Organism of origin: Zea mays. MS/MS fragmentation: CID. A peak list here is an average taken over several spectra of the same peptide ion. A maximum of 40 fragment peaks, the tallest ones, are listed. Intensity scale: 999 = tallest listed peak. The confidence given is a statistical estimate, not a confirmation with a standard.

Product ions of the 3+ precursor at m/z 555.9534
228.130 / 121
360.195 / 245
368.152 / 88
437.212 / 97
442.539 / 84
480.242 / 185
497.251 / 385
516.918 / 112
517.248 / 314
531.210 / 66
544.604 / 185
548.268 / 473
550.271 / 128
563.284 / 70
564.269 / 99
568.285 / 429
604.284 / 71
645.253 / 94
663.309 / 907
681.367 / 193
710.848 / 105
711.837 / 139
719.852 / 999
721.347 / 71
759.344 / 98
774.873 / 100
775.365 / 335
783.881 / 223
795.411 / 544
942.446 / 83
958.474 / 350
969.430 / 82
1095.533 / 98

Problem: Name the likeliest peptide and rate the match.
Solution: VQITEHYNIAHGGAR
P(correct): 0.99
Alternative assignments: n/a

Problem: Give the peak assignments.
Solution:
- y13^2+, 719.85
- y12^2+, 663.31
- y8, 795.41
- y10^2+, 548.27
- y6, 568.29
- y5, 497.25
- y9, 958.47
- y14-NH3^2+, 775.37
- y4, 360.20
- y14^2+, 783.88
- y7, 681.37
- y13^3+, 480.24
- precursor-NH3^3+, 550.27
- b2, 228.13
- b13^2+, 710.85
- y14-H2O^2+, 774.87
- y10, 1095.53
- TEH internal, 368.15
- y12^3+, 442.54
- y11-NH3^2+, 604.28
- TEHY internal, 531.21